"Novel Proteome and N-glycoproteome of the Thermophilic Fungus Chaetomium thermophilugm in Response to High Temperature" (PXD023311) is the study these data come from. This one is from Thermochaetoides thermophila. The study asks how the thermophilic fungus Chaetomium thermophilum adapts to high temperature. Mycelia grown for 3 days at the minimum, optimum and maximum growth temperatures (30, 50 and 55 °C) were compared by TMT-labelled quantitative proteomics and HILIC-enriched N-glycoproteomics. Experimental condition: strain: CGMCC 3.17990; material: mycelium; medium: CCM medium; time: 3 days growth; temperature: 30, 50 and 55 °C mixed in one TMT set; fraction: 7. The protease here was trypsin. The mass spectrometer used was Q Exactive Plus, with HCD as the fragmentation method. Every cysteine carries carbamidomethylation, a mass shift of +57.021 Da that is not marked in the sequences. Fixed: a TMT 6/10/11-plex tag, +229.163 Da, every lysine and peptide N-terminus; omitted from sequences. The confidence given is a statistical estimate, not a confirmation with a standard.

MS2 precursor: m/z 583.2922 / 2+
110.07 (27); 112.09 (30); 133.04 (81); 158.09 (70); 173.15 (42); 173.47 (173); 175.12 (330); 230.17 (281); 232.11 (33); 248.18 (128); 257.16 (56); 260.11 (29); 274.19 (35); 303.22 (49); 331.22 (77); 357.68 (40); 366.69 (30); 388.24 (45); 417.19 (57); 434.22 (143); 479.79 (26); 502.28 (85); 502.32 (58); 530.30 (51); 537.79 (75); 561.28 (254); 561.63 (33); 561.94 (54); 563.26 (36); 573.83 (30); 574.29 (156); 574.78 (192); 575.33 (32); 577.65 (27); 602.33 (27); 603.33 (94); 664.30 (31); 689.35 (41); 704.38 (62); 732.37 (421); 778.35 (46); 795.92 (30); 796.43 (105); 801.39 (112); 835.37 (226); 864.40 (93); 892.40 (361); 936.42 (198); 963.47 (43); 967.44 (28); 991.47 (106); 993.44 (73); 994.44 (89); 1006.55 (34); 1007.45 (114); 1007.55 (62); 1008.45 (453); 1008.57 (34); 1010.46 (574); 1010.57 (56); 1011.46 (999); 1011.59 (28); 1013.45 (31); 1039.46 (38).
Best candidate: TGNTECVR [near certain]
Mods: only the fixed ones
Mass error: -5.3 ppm
Share of listed intensity explained: 43%
Backbone bonds with an ion: 7 of 7
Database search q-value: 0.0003
Protein match: asparaginase (CTHT_0061320, G0SFA1)
Residues: 491-498
Peak identities: 112.09 -> imm R-NH3, 133.04 -> imm C(cam), 158.09 -> y(1)-NH3, 175.12 -> y(1), 230.17 -> intact tag, 257.16 -> y(2)-NH3, 274.19 -> y(2), 303.22 -> a(1), 331.22 -> b(1), 388.24 -> b(2), 417.19 -> y(3)-NH3, 434.22 -> y(3), 502.28 -> b(3), 563.26 -> y(4), 574.29 -> parent-H2O 2+, 574.78 -> parent-NH3 2+, 575.33 -> a(4), 603.33 -> b(4), 664.30 -> y(5), 704.38 -> a(5), 732.37 -> b(5), 778.35 -> y(6), 835.37 -> y(7), 864.40 -> a(6), 892.40 -> b(6), 963.47 -> a(7), 991.47 -> b(7)